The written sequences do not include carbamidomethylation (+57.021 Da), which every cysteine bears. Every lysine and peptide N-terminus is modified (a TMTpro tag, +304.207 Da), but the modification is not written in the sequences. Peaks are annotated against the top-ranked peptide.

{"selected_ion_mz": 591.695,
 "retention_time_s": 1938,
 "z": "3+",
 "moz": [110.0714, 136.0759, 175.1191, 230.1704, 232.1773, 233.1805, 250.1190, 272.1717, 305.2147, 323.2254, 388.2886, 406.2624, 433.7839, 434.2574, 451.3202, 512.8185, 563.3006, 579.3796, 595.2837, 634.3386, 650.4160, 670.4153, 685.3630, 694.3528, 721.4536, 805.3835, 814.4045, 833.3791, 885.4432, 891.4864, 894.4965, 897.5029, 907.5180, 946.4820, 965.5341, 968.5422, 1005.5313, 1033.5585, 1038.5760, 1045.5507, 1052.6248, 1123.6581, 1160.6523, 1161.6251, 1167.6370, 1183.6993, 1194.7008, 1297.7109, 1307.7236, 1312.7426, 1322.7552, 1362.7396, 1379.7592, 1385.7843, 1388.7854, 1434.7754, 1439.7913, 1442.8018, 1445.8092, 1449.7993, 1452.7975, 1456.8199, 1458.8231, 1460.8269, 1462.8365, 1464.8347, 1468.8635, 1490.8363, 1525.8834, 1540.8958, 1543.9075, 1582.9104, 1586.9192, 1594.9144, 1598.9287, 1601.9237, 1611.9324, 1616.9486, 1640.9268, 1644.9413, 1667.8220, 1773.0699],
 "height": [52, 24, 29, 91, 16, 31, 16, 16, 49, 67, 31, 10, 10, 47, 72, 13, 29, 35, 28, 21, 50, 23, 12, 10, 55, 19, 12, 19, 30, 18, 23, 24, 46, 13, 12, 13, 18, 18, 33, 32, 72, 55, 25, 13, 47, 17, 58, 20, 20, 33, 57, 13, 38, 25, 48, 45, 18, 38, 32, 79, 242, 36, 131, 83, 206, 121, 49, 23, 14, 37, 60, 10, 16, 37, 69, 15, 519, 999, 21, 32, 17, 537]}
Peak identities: 451.3202 -> y1; 579.3796 -> y2; 650.4160 -> y3; 721.4536 -> y4; 907.5180 -> y6; 670.4153 -> y7++; 434.2574 -> b1; 433.7839 -> b2++; 1052.6248 -> b4; 1123.6581 -> b5; 1194.7008 -> b6; 1322.7552 -> b7; 406.2624 -> a1; 1773.0699 -> precursor; 305.2147 -> intact tag
Top hit: EKGEAAQK
Certainty: 90%
Close rivals: none
PTMs: only the fixed ones
Chemical formula: C59[13C]21H136N14[15N]6O23
Monoisotopic mass: 1772.0614 Da
Matched intensity: 23%
Bonds covered: 6 of 7
From protein: Early endosome antigen 1 (Eea1, A0A8I6AIN6)
Species: Rattus norvegicus

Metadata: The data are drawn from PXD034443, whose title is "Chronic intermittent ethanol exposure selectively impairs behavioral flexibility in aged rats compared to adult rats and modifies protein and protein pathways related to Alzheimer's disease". Sample origin: Rattus norvegicus. Protease: trypsin. Acquisition instrument: Q Exactive HF.